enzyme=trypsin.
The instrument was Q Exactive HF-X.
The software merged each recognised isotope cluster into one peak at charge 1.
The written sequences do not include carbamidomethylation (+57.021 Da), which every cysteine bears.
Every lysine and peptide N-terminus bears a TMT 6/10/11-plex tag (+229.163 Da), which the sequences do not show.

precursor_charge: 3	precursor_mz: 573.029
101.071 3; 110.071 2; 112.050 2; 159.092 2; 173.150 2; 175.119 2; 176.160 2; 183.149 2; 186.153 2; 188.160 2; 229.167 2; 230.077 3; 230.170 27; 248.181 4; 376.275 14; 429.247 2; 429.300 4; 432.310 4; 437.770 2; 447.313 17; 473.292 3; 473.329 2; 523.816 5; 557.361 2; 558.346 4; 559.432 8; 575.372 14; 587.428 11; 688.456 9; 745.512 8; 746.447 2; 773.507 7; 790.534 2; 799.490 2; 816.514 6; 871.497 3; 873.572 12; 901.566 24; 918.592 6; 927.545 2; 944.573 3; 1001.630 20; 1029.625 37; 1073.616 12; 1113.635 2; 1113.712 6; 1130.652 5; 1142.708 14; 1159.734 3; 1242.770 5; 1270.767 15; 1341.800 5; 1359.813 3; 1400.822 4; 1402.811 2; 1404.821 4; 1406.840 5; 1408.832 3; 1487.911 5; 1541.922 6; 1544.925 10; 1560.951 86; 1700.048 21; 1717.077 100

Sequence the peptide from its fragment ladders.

The precursor appears at m/z 573.029 with charge 3+; its neutral mass is 1716.065 Da.

From the C-terminus, the y series, with water plus one proton (19.018) as its origin:
y1 376.275: +357.257 = K(+229.16)
y2 447.313: +71.038 = A
y3 575.372: +128.059 = Q
y4 688.456: +113.084 = L/I
y5 816.514: +128.058 = Q
y6 944.573: +128.059 = Q
y7 1130.652: +186.079 = W
Step from the last y ion to MH+: 586.42 = K(+229.16) with the terminal +229.16

We read the b series from the N-terminus, starting from a proton (1.007):
b1 587.428: +586.421 = K(+229.16) with the terminal +229.16
b2 773.507: +186.079 = W
b3 901.566: +128.059 = Q
b4 1029.625: +128.059 = Q
b5 1142.708: +113.083 = L/I
b6 1270.767: +128.059 = Q
b7 1341.800: +71.033 = A
Delta mass, final b ion to full peptide (MH+ minus water): 357.26 = K(+229.16)

matched_peptide = KWQQLQAK; calculated_mass = 1716.066 Da. The ladders do not distinguish L from I.

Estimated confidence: secure
Ions assigned:
prec+: 1717.077
b4+: 1029.625
tag ion: 230.170
b3+: 901.566
a4+: 1001.630
y2+: 447.313
b6+: 1270.767
y1+: 376.275
y3+: 575.372
b5+: 1142.708
a3+: 873.572
b1+: 587.428
y4+: 688.456
a2+: 745.512
a1+: 559.432
b2+: 773.507
y5+: 816.514
y7+: 1130.652
a6+: 1242.770
b7+: 1341.800
y2-H2O+: 429.300
y3-NH3+: 558.346
y6+: 944.573
Imm-Q: 101.071
y7-NH3+: 1113.635
y5-NH3+: 799.490
y6-NH3+: 927.545
y3-H2O+: 557.361
Imm-W: 159.092